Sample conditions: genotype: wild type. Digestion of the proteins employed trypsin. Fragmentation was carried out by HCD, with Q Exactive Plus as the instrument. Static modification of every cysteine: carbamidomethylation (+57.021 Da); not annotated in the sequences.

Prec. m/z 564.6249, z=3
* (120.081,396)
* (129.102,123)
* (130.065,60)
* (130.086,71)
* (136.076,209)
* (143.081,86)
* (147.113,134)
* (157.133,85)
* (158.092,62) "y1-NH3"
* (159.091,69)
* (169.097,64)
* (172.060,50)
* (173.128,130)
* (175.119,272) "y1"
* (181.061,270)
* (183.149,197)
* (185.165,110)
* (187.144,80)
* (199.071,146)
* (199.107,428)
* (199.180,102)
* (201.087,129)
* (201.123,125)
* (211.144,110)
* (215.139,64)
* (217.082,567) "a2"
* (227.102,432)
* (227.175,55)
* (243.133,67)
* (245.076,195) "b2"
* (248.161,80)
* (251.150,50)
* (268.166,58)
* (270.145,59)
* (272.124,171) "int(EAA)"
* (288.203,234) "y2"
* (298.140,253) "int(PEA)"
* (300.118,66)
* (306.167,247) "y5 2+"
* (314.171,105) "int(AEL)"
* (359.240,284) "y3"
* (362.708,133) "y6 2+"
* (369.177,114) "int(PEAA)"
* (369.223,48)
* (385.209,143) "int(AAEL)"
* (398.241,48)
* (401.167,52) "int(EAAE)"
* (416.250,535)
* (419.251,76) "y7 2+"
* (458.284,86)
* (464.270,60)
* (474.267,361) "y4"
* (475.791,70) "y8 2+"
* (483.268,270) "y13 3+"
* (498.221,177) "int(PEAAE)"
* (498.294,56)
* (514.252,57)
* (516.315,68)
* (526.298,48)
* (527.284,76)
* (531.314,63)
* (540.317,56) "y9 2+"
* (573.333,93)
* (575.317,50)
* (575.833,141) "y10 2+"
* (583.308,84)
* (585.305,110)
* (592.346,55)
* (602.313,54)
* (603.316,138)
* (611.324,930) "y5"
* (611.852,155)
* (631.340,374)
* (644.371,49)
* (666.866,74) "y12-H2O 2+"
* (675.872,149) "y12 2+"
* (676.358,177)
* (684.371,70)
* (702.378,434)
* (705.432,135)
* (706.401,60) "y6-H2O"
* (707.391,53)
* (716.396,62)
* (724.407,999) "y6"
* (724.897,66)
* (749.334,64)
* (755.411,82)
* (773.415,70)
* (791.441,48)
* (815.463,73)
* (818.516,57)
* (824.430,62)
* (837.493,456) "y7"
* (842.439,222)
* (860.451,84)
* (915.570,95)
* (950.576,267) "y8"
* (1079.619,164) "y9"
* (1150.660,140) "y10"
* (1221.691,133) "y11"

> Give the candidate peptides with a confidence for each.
{"DEPEAAELILHDALR": "secure"}